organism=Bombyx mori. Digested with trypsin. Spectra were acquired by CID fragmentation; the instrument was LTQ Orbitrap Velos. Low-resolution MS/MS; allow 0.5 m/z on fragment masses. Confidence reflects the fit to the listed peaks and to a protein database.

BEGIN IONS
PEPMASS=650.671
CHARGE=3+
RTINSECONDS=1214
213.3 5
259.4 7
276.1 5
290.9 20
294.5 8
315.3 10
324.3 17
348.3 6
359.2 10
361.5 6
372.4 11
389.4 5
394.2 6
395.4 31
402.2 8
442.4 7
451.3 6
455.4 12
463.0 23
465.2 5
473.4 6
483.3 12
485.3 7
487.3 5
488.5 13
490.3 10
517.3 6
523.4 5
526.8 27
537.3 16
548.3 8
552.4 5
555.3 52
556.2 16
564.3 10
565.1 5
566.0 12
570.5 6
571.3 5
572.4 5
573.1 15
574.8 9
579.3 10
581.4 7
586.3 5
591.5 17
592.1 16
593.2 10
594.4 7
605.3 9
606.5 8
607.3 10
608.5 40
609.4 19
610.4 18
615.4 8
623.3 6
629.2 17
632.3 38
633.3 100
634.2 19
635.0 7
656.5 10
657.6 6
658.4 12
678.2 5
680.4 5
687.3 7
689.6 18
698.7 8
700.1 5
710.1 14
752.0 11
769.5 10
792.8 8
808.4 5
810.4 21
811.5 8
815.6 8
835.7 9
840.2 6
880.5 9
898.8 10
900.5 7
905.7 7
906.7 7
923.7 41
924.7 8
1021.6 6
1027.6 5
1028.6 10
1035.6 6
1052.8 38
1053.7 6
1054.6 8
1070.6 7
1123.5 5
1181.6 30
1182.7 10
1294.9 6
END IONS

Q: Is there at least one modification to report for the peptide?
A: Yes, specifically carbamidomethylation on C14.

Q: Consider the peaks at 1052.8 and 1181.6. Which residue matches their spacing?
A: The gap comes to 128.8. The residue that fits is glutamate (E), residue mass 129.0.

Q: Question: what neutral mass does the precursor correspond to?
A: Mass (neutral) 1948.991 Da, computed as (m/z − 1.00728) × 3.

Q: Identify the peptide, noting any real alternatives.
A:
- LPGVSNIELEELTC(cam)TFK (99%)

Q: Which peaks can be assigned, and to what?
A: y3 (395.4) | b10 2+ (526.8) | y4-H2O (537.3) | y4 (555.3) | y4 13C (556.2) | b11 2+ (591.5) | y5 (656.5) | b13-H2O 2+ (689.6) | b13 2+ (698.7) | y6 (769.5) | b8 (810.4) | b8 13C (811.5) | y7-H2O (880.5) | y7 (898.8) | b9 (923.7) | b9 13C (924.7) | y8 (1027.6) | b10 (1052.8) | b10 13C (1053.7) | b11 (1181.6) | b11 13C (1182.7) | b12 (1294.9)

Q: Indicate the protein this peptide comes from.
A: Agenet-like domain-containing protein (A0A8R2LVM1), residues 255 to 271 (shared; other genes: 5).

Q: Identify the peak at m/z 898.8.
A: The m/z 898.8 peak is y7, meaning the last 7 residues (ELTCTFK), charge 1+.

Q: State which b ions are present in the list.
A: b8, b9, b10, b11, b12 and b13.